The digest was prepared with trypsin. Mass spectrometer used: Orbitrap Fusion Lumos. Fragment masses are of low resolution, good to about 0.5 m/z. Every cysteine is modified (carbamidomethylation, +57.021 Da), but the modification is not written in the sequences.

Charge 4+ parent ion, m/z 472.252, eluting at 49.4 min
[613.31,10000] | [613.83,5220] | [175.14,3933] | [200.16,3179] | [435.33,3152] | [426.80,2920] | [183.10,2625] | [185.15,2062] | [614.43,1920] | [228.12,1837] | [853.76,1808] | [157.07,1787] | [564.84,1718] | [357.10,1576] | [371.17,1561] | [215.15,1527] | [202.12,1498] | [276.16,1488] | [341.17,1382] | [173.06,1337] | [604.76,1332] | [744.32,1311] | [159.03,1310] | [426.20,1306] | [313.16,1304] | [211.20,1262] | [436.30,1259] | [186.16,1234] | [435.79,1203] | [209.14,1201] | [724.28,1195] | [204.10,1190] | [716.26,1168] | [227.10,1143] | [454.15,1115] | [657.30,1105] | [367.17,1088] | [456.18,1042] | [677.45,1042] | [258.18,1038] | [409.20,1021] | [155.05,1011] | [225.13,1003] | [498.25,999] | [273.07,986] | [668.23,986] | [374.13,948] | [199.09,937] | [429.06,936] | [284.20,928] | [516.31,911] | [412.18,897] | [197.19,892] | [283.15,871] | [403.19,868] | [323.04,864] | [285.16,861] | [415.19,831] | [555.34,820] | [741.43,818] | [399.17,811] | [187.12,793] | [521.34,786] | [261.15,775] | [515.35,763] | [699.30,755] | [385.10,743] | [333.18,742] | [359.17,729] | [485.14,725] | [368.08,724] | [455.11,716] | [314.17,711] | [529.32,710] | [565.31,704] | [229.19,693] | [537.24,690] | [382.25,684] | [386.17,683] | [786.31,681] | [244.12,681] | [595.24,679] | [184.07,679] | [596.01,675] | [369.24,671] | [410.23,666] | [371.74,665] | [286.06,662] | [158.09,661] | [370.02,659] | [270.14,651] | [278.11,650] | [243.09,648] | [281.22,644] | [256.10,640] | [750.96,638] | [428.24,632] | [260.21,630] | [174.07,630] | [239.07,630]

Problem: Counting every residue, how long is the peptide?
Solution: Its length is 17 residues.

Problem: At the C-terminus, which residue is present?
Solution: R (arginine).

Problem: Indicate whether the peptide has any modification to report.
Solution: No, nothing to report.

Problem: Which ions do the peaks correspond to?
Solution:
* 613.31 = y11(2+)
* 175.14 = y1
* 200.16 = a2
* 435.33 = y7(2+)
* 228.12 = b2
* 313.16 = y2-H2O
* 677.45 = y12(2+) or b13-H2O(2+)
* 741.43 = y6
* 521.34 = y9(2+)
* 750.96 = y13(2+)

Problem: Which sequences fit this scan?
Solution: LNSAFKPSGDQPEAIRR (0.99)

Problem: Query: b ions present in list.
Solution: b2.